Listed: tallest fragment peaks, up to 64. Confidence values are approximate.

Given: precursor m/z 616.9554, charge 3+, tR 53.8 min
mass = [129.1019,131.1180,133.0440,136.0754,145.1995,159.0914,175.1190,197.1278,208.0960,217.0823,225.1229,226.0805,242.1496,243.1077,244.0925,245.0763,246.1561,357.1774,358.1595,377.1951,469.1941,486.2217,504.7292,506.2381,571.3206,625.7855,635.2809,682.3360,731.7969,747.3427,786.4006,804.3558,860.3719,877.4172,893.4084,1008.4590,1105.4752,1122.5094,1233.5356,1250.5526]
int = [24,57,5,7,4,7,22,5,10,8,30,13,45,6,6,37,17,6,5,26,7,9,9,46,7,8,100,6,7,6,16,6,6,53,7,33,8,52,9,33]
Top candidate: LQDEIQNMK(+114.04)EEMAR - high
PTMs: a diglycine remnant of ubiquitin on K9; Mass error: -3.4 ppm; Intensity explained: 76%; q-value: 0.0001; Protein: Vimentin (Vim, P20152); Position in protein: 365-378; Protein's organism: Mus musculus; Precursor neutral mass: 1847.844 Da; Stretches of unproven order: L1-Q2
Explained peaks: 175.1190 is y(1)+, 217.0823 is int(DE-CO), 225.1229 is b(2)-NH3+, 242.1496 is b(2)+, 243.1077 is int(QN), 244.0925 is int(QD), 245.0763 is int(DE), 246.1561 is y(2)+, 357.1774 is b(3)+, 358.1595 is int(DEI), 377.1951 is y(3)+, 469.1941 is b(4)-NH3+, 486.2217 is b(4)+, 504.7292 is y(7)++, 506.2381 is y(4)+, 625.7855 is y(9)++, 635.2809 is y(5)+, 682.3360 is y(10)++, 804.3558 is y(12)++, 877.4172 is y(6)+, 1008.4590 is y(7)+, 1105.4752 is y(8)-NH3+, 1122.5094 is y(8)+, 1233.5356 is y(9)-NH3+, 1250.5526 is y(9)+

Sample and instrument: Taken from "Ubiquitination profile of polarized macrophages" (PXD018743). The sample comes from Mus musculus. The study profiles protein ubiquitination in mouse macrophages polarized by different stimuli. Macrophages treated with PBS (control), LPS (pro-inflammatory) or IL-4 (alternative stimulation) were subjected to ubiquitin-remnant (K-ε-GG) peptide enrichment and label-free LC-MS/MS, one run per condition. The sample: material: macrophages; treatment: lipopolysaccharide; extract: K-ε-GG ubiquitin remnant peptide enrichment. The protease here was trypsin. Setup: Q Exactive, HCD.